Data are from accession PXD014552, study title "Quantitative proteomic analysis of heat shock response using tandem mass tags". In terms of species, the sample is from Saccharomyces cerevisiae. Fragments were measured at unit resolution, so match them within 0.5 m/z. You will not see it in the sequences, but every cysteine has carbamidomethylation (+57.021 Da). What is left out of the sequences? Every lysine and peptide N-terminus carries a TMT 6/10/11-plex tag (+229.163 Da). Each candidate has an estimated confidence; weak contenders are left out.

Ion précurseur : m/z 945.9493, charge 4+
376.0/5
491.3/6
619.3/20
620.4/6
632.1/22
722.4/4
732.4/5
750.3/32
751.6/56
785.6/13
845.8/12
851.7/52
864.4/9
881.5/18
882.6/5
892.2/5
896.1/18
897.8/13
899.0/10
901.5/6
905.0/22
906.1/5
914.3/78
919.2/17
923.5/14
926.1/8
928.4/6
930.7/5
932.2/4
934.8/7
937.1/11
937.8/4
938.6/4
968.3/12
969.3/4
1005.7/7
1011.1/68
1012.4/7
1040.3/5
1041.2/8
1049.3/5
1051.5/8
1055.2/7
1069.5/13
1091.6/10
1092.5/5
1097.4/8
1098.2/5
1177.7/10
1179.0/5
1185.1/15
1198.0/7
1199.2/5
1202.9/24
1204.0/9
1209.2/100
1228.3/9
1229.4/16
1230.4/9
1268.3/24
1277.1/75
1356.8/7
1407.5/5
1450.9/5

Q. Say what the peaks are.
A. 751.6 -> y4, 1091.6 -> y7, 919.2 -> y11(2+), 1177.7 -> y16(2+), 785.6 -> y16(3+), 1228.3 -> y17(2+), 1356.8 -> y19(2+), 905.0 -> y19(3+), 1407.5 -> y20(2+), 1450.9 -> y21(2+), 491.3 -> b3, 619.3 -> b4, 750.3 -> b5, 881.5 -> b6, 968.3 -> b7, 1069.5 -> b8, 1229.4 -> b9, 897.8 -> b20(3+), 864.4 -> b6-NH3, 1051.5 -> b8-H2O, 722.4 -> a5, 851.7 -> b13(2+) or y18(3+), 1011.1 -> b23(3+) or y22(3+), 620.4 -> b4 M+1, 882.6 -> b6 M+1, 969.3 -> b7 M+1, 1092.5 -> y7 M+1, 1230.4 -> b9 M+1

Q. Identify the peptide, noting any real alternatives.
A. GGFQMMSTCPTCNGEGTMKRPQDNCTK
Probability correct: 0.99
Other contenders: none close

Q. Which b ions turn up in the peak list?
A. b3, b4, b5, b6, b7, b8, b9 and b20.

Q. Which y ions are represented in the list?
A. y4, y7, y11, y16, y17, y19, y20 and y21.

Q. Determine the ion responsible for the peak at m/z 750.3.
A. The signal at m/z 750.3 is annotated b5: the first 5 residues (GGFQM), charge 1+.

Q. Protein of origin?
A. DnaJ homolog 1, mitochondrial (MDJ1, P35191), residues 261 to 287.